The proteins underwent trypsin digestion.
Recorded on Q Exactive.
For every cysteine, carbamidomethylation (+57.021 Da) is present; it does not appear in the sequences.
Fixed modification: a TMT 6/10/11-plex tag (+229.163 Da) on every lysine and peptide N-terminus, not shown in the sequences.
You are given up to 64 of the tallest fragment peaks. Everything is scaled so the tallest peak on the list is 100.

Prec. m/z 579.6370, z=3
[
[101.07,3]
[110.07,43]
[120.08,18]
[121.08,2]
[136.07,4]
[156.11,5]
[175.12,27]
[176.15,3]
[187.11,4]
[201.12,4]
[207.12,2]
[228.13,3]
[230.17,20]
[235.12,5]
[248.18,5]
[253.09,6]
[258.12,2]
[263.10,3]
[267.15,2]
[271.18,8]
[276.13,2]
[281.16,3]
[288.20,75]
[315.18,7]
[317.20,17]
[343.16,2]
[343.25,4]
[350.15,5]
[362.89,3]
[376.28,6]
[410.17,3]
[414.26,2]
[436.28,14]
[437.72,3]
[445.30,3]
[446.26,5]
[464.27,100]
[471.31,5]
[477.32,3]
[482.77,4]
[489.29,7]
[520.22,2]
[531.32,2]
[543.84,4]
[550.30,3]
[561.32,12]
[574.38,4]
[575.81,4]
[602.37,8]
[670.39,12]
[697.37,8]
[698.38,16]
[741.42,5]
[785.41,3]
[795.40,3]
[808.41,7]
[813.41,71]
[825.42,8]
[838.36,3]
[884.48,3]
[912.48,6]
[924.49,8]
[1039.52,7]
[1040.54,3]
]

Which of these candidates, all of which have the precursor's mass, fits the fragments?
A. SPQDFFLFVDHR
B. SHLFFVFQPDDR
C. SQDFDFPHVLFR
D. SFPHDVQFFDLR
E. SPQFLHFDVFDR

SFPHDVQFFDLR, candidate D. Per candidate, the matched b and y ions number 2 for A, 2 for B, 2 for C, 14 for D and 2 for E.

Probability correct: 99%
Marked peaks: 110.07 -> Imm-H | 120.08 -> Imm-F | 175.12 -> y1 | 207.12 -> int(PH-CO) | 228.13 -> int(VQ) | 230.17 -> intact tag | 235.12 -> int(PH) | 253.09 -> int(HD) | 263.10 -> int(FD) | 271.18 -> y2-NH3 | 276.13 -> int(QF) | 288.20 -> y2 | 317.20 -> b1 | 343.16 -> int(DVQ) | 350.15 -> int(PHD) | 410.17 -> int(FFD) | 436.28 -> a2 | 446.26 -> b2-H2O | 464.27 -> b2 | 550.30 -> y4 | 561.32 -> b3 | 670.39 -> a4 | 697.37 -> y5 | 698.38 -> b4 | 785.41 -> a5 | 795.40 -> b5-H2O | 808.41 -> y6-NH3 | 813.41 -> b5 | 825.42 -> y6 | 884.48 -> a6 | 912.48 -> b6 | 924.49 -> y7 | 1039.52 -> y8 | 1040.54 -> b7